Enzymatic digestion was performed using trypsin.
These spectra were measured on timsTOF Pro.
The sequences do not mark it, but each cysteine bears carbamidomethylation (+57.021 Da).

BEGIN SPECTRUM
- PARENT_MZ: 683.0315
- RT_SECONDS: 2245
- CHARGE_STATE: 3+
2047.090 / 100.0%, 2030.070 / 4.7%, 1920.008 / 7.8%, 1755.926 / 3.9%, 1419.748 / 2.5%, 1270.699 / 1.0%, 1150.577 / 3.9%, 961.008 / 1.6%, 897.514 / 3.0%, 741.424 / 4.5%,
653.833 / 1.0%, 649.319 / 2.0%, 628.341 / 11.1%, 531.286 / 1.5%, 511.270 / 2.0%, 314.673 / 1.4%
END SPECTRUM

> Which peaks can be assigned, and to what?
314.673 -> y5++; 511.270 -> b8++; 531.286 -> y4; 628.341 -> y5; 649.319 -> b5; 653.833 -> b11++; 741.424 -> y6; 897.514 -> y8; 1150.577 -> b9; 1419.748 -> b12; 1755.926 -> y15; 2047.090 -> prec

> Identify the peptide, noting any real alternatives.
  KYEVEKPFEGVLPNLER (confidence 99%)

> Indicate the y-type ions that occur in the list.
y4, y5, y6, y8 and y15.

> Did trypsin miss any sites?
1 missed, following K1.